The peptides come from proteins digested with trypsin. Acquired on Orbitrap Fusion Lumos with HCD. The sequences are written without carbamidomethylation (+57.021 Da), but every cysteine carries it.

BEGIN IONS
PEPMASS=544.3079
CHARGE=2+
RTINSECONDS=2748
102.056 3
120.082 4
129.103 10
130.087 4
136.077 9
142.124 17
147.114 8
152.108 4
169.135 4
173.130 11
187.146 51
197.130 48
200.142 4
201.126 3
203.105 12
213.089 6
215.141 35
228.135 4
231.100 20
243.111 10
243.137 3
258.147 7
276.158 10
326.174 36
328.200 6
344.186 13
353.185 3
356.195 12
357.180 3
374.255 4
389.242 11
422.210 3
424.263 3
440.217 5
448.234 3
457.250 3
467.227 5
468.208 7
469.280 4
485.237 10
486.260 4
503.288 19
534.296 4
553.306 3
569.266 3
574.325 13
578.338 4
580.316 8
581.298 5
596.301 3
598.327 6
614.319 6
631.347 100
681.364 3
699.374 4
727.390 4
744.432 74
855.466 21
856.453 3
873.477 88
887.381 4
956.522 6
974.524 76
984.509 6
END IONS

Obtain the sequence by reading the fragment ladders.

For the precursor at m/z 544.3079 in charge state 2+, the neutral mass is 1086.601 Da.

y-ion series, C-terminus onward, starting at 19.018 (water plus a proton):
y1 147.114: +128.096 = K
y2 276.158: +129.044 = E
y3 389.242: +113.084 = L/I
y4 503.288: +114.046 = N
y5 574.325: +71.037 = A
y6 631.347: +57.022 = G
y7 744.432: +113.085 = L/I
y8 873.477: +129.045 = E
y9 974.524: +101.047 = T
The last y ion falls 113.08 short of MH+, which corresponds to L/I

b series, reading in from the N-terminus, initial value a proton (1.007):
b2 215.141: +214.134 = perhaps L/I + T (order unknown)
b3 344.186: +129.045 = E
b ion 699.374: +355.188 = an unassigned stretch
Delta (MH+ - H2O - last b): 370.22 = an unassigned stretch

The matching peptide is ITEIGANLEK; 1086.592 Da is its calculated mass. Telling L from I takes more than these masses.

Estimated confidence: 99%
Peak annotations: 147.11 (y1) | 276.16 (y2) | 389.24 (y3) | 503.29 (y4) | 574.33 (y5) | 631.35 (y6) | 744.43 (y7) | 873.48 (y8) | 974.52 (y9) | 215.14 (b2) | 344.19 (b3) | 699.37 (b7) | 129.10 (y1-H2O) | 130.09 (y1-NH3) | 258.15 (y2-H2O) | 486.26 (y4-NH3) | 614.32 (y6-NH3) | 855.47 (y8-H2O) | 856.45 (y8-NH3) | 956.52 (y9-H2O) | 197.13 (b2-H2O) | 326.17 (b3-H2O) | 681.36 (b7-H2O) | 187.15 (a2) | 200.14 (int(NL-CO)) | 203.11 (int(TE-CO)) | 213.09 (int(TE-H2O)) | 228.14 (int(NL)) | 231.10 (int(TE)) | 243.11 (int(GAN)) | 243.14 (int(EI)) | 356.20 (int(IGAN)) | 357.18 (int(NLE)) | 102.06 (Imm-E)